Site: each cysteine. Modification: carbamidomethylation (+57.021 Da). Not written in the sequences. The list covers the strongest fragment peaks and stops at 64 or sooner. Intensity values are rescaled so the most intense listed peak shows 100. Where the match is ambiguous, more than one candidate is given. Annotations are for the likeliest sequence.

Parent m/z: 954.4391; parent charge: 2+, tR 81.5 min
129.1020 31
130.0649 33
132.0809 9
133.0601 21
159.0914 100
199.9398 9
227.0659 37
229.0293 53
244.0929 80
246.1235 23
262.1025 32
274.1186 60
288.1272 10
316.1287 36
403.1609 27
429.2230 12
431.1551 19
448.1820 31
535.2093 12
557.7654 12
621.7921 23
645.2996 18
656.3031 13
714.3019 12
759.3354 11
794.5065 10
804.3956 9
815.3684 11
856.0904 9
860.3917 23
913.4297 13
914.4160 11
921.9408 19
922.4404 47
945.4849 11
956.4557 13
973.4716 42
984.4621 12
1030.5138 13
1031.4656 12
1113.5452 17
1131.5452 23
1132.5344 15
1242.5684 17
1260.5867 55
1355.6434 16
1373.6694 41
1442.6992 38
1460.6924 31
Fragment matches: 133.0601 = y_1 +N, 262.1025 = y_2 +E, 448.1820 = y_3 +W, 535.2093 = y_4 +S, 429.2230 = b_3 +KWN, 645.2996 = b_5 +TD, 759.3354 = b_6 +N, 860.3917 = b_7 +T, 973.4716 = b_8 +L, 1131.5452 = b_10 +GT, 1260.5867 = b_11 +E, 1373.6694 = b_12 +I, 1460.6924 = b_13 +S, 244.0929 = y_2-H2O, 431.1551 = y_3-NH3, 1031.4656 = y_9-NH3, 1132.5344 = y_10-NH3, 956.4557 = b_8-NH3, 1113.5452 = b_10-H2O, 557.7654 = b_10-NH3^2, 1242.5684 = b_11-H2O, 621.7921 = b_11-H2O^2, 1355.6434 = b_12-H2O, 1442.6992 = b_13-H2O, 815.3684 = b_14-NH3^2, 246.1235 = int. SW-CO, 274.1186 = int. SW, 316.1287 = int. WE, 403.1609 = int. SWE, 159.0914 = imm W
Top hit: KWNTDNTLGTEISWEN
Confidence: 99%
Mods: none; Chemical formula: C83H122N22O30; Precursor error: -3.2 ppm; Intensity explained: 71%; Cleavages seen: 11 of 15; Precursor neutral mass: 1906.864 Da

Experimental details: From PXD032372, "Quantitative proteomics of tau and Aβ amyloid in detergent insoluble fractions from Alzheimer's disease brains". The origin of the sample is Homo sapiens. Sample details: material: frontal cortex; clinical group: Alzheimer's disease. Protein digestion was performed with Lys-N. Fragmentation: HCD; instrument: Orbitrap Eclipse.